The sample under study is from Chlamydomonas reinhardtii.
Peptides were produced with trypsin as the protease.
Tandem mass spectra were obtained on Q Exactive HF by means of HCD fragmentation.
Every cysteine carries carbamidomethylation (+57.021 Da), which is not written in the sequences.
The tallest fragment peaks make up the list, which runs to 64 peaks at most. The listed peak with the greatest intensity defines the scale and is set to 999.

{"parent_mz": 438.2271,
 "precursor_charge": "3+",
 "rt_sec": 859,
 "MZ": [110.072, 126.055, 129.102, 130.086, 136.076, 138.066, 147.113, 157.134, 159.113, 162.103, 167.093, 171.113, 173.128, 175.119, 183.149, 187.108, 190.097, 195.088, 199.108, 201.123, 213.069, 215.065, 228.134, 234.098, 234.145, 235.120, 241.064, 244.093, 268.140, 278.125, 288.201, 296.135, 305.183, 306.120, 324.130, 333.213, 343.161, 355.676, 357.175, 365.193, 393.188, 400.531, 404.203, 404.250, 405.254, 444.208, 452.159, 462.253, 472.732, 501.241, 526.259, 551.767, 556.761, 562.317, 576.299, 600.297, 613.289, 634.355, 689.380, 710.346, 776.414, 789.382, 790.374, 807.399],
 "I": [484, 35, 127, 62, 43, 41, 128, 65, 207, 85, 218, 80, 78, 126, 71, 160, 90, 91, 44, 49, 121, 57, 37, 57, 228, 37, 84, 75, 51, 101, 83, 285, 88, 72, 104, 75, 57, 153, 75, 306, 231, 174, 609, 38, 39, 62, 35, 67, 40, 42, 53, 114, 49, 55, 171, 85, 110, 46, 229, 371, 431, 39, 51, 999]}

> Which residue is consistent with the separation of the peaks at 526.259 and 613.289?
The gap comes to 87.030. The residue that fits is serine (S), residue mass 87.032.

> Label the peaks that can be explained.
175.119 is y1; 526.259 is y4; 613.289 is y5; 710.346 is y6; 355.676 is y6(2+); 807.399 is y7; 404.203 is y7(2+); 472.732 is y8(2+); 501.241 is y9(2+); 551.767 is y10(2+); 600.297 is y11(2+); 400.531 is y11(3+); 789.382 is y7-H2O; 790.374 is y7-NH3; 183.149 is a2; 278.125 is int TGH-H2O; 296.135 is int TGH; 393.188 is int PTGH; 110.072 is imm H; 136.076 is imm Y

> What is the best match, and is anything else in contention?
LPTGHPPSSTYR
Certainty: 99%